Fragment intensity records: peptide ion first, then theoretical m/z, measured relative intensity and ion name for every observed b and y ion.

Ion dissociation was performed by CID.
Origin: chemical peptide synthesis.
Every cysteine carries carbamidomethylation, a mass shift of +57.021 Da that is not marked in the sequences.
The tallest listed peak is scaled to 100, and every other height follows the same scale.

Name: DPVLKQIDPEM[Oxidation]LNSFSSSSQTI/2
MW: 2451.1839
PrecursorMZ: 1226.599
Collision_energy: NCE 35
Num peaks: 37
425.239 6 b4
535.272 3 y5
553.334 6 b5
622.304 3 y6
681.393 11 b6
709.336 8 y7
794.477 57 b7
856.405 8 y8
909.504 96 b8
915.951 1 b16²⁺
943.437 10 y9
959.467 1 b17²⁺
1002.983 3 b18²⁺
1006.557 2 b9
1014.483 4 y18²⁺
1046.499 3 b19²⁺
1057.480 12 y10
1071.025 12 y19²⁺
1110.528 22 b20²⁺
1120.559 3 y20²⁺
1135.599 15 b10
1161.052 28 b21²⁺
1169.086 6 y21²⁺
1170.564 9 y11
1282.635 10 b11
1317.599 8 y12
1395.719 24 b12
1446.642 2 y13
1509.762 24 b13
1543.694 100 y14
1596.794 9 b14
1658.721 38 y15
1743.862 22 b15
1771.805 3 y16
1830.894 11 b16
1899.864 7 y17
1917.926 6 b17

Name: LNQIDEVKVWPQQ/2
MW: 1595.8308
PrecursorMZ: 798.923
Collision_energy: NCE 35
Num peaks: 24
356.193 6 b3
372.188 64 y3
469.277 5 b4
558.267 28 y4
584.304 4 b5
613.332 3 b10²⁺
621.330 1 y10²⁺
657.336 5 y5
661.859 3 b11²⁺
685.359 20 y11²⁺
713.346 7 b6
725.888 14 b12²⁺
742.381 27 y12²⁺
785.430 26 y6
812.415 11 b7
884.499 7 y7
940.510 6 b8
1013.541 6 y8
1039.578 30 b9
1128.568 15 y9
1225.658 100 b10
1241.652 5 y10
1322.710 3 b11
1450.769 3 b12

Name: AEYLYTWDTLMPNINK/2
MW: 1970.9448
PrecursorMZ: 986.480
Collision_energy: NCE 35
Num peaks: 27
364.150 4 b3
374.240 3 y3
477.234 3 b4
488.283 2 y4
585.336 100 y5
640.298 5 b5
666.834 4 y11²⁺
716.376 51 y6
741.345 5 b6
804.908 2 y13²⁺
829.460 9 y7
886.440 4 y14²⁺
927.425 6 b7
930.508 11 y8
950.961 1 y15²⁺
1042.452 4 b8
1045.535 23 y9
1143.499 5 b9
1231.614 19 y10
1256.583 25 b10
1332.662 26 y11
1387.624 49 b11
1495.725 13 y12
1598.720 2 b13
1608.809 2 y13
1711.804 8 b14
1825.847 2 b15

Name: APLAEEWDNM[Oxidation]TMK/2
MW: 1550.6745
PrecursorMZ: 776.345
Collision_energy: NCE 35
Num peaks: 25
278.153 3 y2
282.181 18 b3
353.218 16 b4
379.201 10 y3
471.196 1 y7²⁺
482.261 21 b5
526.236 9 y4
600.239 1 y9²⁺
611.304 33 b6
635.758 3 y10²⁺
640.279 43 y5
692.300 13 y11²⁺
740.826 45 y12²⁺
755.306 60 y6
797.383 14 b7
912.410 34 b8
941.386 100 y7
1026.453 5 b9
1070.428 83 y8
1173.488 7 b10
1199.471 69 y9
1270.508 62 y10
1274.536 5 b11
1383.592 21 y11
1405.576 9 b12

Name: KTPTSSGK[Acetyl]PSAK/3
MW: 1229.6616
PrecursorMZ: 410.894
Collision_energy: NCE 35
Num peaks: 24
147.113 1 y1
201.621 18 y4²⁺
214.629 3 b4²⁺
230.150 3 b2
286.674 4 y5²⁺
301.661 11 b6²⁺
305.182 2 y3
315.184 25 y6²⁺
330.172 4 b7²⁺
358.701 31 y7²⁺
402.235 100 y4
428.250 10 b4
452.740 1 y9²⁺
501.267 8 y10²⁺
507.267 1 b10²⁺
515.282 12 b5
542.785 3 b11²⁺
551.791 3 y11²⁺
572.340 7 y5
602.314 8 b6
629.362 25 y6
659.336 2 b7
716.394 4 y7
829.441 7 b8

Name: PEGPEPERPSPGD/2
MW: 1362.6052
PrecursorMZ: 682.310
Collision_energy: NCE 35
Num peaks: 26
227.103 11 b2
284.124 13 b3
288.119 17 y3
375.151 1 y4
427.704 3 y8²⁺
472.204 8 y5
492.225 5 y9²⁺
510.219 26 b5
538.754 2 b10²⁺
540.751 8 y10²⁺
569.262 20 y11²⁺
587.280 2 b11²⁺
607.272 4 b6
615.791 7 b12²⁺
628.305 14 y6
633.784 5 y12²⁺
736.315 6 b7
757.348 3 y7
854.400 100 y8
892.416 16 b8
983.443 4 y9
989.469 1 b9
1076.501 10 b10
1080.496 13 y10
1137.517 47 y11
1266.560 4 y12

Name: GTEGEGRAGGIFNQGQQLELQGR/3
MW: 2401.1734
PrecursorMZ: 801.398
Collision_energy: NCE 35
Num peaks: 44
232.140 9 y2
345.140 13 b4
358.208 9 y6²⁺
360.199 17 y3
422.238 9 y7²⁺
473.283 35 y4
474.183 17 b5
486.267 13 y8²⁺
493.239 9 b11²⁺
514.778 4 y9²⁺
531.205 9 b6
566.773 9 b12²⁺
578.807 22 y10²⁺
602.326 43 y5
623.794 9 b13²⁺
635.829 35 y11²⁺
687.306 52 b7
709.363 43 y12²⁺
715.410 52 y6
716.334 52 b15²⁺
758.343 43 b8
765.905 30 y13²⁺
780.363 100 b16²⁺
815.364 9 b9
822.926 13 y15²⁺
843.468 43 y7
844.393 30 b17²⁺
858.445 13 y16²⁺
872.386 13 b10
900.935 26 b18²⁺
936.495 13 y17²⁺
965.456 48 b19²⁺
971.527 26 y8
985.470 35 b11
1021.998 30 b20²⁺
1028.548 48 y9
1029.527 35 y19²⁺
1058.038 52 y20²⁺
1086.027 43 b21²⁺
1114.538 26 b22²⁺
1122.559 9 y21²⁺
1132.538 22 b12
1246.581 9 b13
1270.650 13 y11